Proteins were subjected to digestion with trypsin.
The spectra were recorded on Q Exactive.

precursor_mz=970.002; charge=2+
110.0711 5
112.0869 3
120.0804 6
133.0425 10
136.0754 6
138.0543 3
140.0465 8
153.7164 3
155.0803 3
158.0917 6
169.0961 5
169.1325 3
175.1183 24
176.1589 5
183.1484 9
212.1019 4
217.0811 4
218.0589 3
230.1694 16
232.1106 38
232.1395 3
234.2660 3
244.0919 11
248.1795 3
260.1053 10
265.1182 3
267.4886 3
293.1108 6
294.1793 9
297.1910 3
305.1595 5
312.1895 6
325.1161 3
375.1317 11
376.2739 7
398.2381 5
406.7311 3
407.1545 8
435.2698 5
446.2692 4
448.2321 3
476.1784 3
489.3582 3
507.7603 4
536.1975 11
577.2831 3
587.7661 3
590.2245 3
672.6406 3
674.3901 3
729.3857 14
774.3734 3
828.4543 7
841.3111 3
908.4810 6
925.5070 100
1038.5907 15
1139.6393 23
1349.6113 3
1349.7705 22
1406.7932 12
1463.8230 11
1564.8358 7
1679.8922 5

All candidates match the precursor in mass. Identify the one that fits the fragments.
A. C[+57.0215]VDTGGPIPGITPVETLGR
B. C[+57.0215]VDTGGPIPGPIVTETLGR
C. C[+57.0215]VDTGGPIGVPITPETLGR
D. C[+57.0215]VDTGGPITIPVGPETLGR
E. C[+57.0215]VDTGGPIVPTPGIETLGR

Chosen: D (C[+57.0215]VDTGGPITIPVGPETLGR).

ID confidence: secure
Interpreted peaks: 925.5070: y9; 232.1106: a2; 175.1183: y1; 1139.6393: y11; 1349.7705: y13; 1038.5907: y10; 729.3857: y7; 1406.7932: y14; 375.1317: b3; 1463.8230: y15; 260.1053: b2; 133.0425: a1; 294.1793: internal-PIT-H2O; 828.4543: y8; 158.0917: y1-NH3; 312.1895: internal-PIT; 908.4810: y9-NH3; 1679.8922: y17; 217.0811: internal-DT; 446.2692: y4; 212.1019: internal-GGP; 155.0803: internal-GP; 590.2245: b6; 112.0869: imm. R-NH3; 232.1395: y2; 476.1784: b4